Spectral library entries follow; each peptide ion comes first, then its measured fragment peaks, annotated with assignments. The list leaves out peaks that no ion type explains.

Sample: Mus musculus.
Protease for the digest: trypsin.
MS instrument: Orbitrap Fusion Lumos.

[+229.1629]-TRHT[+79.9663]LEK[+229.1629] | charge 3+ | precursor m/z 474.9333
110.0713 4 immonium H
230.1700 11 whole tag
244.1629 3 b2^2
304.1792 1 b3-NH3^2
312.6926 2 b3^2
354.2110 11 b4-H3PO4^2
376.2755 6 y1
410.7525 2 b5-H3PO4^2
419.7531 2 y5-H3PO4^2
442.2744 100 parent-H3PO4^3
470.2910 1 b2-NH3
487.3168 3 b2
505.3178 7 y2
607.3506 2 b3-NH3
618.4019 9 y3
701.4387 5 y4-H3PO4
838.4983 1 y5-H3PO4
Estimated confidence: almost certain

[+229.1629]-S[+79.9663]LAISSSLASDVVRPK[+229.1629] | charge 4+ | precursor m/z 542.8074
173.1282 8 int(IS-CO)
201.1231 5 int(IS)
230.1699 28 whole tag
237.1676 7 y2^2
376.2752 15 y1
397.1677 4 b1
412.2754 20 b2-H3PO4
414.2882 30 y5^2
471.8000 10 y6^2
473.3283 31 y2
483.3123 15 b3-H3PO4
510.2514 11 b2
515.3158 44 y7^2
550.8345 100 y8^2
553.2957 5 a3
581.2894 65 b3
596.3964 7 b4-H3PO4
607.3768 35 y9^2
612.4008 4 y3-NH3
641.8859 4 y10-H2O^2
650.8928 32 y10^2
666.3787 7 a4
683.4291 4 b5-H3PO4
694.3726 26 b4
694.4102 19 y11^2
694.9102 21 y11^2 isotope
711.4716 4 y4-NH3
728.9196 6 y12-H2O^2
737.9249 24 y12^2
738.4262 26 y12^2 isotope
763.3951 14 b5-H2O
937.4568 5 b7-H2O
Estimated confidence: almost certain